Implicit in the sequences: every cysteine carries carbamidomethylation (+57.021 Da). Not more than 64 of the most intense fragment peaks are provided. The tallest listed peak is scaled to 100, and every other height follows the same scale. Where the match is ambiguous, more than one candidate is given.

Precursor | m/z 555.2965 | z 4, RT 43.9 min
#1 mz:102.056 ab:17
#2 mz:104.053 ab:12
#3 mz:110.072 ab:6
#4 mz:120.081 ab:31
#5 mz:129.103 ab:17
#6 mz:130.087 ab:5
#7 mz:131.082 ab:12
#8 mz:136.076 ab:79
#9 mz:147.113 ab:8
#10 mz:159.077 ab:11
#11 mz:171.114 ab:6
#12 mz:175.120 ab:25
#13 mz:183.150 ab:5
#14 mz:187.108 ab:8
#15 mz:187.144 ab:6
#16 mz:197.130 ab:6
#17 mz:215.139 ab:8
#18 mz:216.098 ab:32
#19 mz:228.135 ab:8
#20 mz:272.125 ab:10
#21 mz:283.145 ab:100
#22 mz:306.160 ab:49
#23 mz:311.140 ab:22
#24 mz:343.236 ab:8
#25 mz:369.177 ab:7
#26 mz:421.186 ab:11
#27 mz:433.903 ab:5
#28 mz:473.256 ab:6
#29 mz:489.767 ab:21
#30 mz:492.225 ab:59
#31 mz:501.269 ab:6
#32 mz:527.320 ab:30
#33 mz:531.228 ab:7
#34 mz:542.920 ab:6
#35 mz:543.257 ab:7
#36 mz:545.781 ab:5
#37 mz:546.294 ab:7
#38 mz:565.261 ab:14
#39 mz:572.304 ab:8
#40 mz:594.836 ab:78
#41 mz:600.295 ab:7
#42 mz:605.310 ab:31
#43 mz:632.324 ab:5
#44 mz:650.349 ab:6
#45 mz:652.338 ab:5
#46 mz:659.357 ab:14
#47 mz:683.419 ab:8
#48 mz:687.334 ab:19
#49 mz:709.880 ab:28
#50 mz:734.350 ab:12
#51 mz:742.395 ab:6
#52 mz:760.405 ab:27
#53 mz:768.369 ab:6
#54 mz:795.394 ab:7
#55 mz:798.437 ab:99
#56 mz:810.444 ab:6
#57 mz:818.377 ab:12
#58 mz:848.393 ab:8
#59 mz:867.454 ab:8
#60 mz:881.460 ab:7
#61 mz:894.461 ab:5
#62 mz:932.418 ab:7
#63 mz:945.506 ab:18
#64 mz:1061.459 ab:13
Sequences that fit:
  TNLGVDVTTEPLPHANRLDR | almost certain, 99%
Calculated mass: 2217.1502 Da | Intensity explained: 28% | Bonds covered: 10 of 19 | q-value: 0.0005 | Source protein: Peptide ABC transporter substrate-binding protein (KB449_21935, A0ABT6TL90) | Location: 433-452 | Precursor neutral mass: 2217.157 Da | Order taken from the database: T1-N2, G4-V5, P11-L12, P13-D19
Peak annotations:
594.836: y10^2+
216.098: b2
709.880: y12^2+
760.405: y13^2+
175.120: y1
489.767: y8^2+
945.506: y17^2+
102.056: immonium E
659.357: y11^2+
272.125: internal-GVD
867.454: y15^2+
572.304: a6
600.295: b6
369.177: b4-NH3
650.349: y11-H2O^2+
110.072: immonium H
473.256: y17^4+

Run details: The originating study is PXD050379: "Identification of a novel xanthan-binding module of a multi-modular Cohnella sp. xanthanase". Organism(s): Cohnella sp. Conditions of this sample: strain: 56 VKM B-36720; genome: JAZDQE000000000; material: culture supernatant (secretome); extract: in-gel tryptic digest. Digestion was done with trypsin. Recorded with HCD fragmentation (instrument: Q Exactive HF).